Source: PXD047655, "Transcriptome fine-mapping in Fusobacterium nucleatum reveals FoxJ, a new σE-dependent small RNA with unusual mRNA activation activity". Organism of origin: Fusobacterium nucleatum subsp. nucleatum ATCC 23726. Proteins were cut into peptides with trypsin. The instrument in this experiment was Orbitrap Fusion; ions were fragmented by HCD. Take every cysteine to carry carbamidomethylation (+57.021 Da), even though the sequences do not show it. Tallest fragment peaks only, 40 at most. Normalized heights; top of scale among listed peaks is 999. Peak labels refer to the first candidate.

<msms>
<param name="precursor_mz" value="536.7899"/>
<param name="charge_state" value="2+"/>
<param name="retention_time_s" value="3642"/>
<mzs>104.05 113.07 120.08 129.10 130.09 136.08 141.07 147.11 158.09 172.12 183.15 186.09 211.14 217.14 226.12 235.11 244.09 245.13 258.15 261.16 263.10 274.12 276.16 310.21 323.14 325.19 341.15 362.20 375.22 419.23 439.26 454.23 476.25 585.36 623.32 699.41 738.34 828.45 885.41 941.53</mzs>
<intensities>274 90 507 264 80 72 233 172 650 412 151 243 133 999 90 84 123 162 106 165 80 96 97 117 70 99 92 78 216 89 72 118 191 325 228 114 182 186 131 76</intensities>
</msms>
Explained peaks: 147.11 y1, 276.16 y2, 375.22 y3, 585.36 y5, 699.41 y6, 828.45 y7, 941.53 y8, 245.13 b2, 129.10 y1-H2O, 130.09 y1-NH3, 258.15 y2-H2O, 217.14 a2, 310.21 internal PIV, 323.14 internal ENP-H2O, 325.19 internal NPI, 341.15 internal ENP, 439.26 internal PIVE, 454.23 internal LENP, 104.05 M immonium
Suggested sequence: MLENPIVEK [0.99]
Molecular formula: C47H81N11O15S | Theoretical neutral mass: 1071.5634 Da | Error: +1.7 ppm | Share of listed intensity explained: 47% | Backbone bonds with an ion: 7 of 8 | Source protein: Lipoprotein (HMPREF0397_1581, D5REE6) | Position in protein: 46-54 | Taxon: Fusobacterium nucleatum | Precursor neutral mass: 1071.565 Da | Order not shown by the fragments: P5-I6
Likely also present: NAFDFGGTNK/2 at m/z 535.75, with 186.09 b2, 261.16 y2, 362.20 y3, 419.23 y4, 476.25 y5, 623.32 y6, 738.34 y7, 885.41 y8